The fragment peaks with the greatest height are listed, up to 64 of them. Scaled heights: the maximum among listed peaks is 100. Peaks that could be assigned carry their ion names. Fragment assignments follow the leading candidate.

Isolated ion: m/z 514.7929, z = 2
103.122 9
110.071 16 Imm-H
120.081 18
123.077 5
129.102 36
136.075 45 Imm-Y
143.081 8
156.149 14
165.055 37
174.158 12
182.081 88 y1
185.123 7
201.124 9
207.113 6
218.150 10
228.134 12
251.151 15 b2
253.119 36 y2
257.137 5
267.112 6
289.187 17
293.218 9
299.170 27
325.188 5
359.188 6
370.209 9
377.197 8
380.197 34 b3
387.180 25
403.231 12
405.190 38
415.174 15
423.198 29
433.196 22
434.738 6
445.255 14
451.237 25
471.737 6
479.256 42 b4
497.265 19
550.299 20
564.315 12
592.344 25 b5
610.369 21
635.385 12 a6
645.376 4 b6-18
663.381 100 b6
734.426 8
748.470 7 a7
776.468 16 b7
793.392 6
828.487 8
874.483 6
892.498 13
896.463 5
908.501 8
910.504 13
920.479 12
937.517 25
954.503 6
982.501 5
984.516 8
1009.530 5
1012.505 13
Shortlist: {"LHEVIAIAY": "confident, 99%"}
Calculated mass: 1027.5702 Da
Explained intensity: 39%
Bonds covered: 7 of 8
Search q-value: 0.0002
Measured neutral mass: 1027.571 Da
Peptide ends: one end was not made by the enzyme

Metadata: The protease used was trypsin.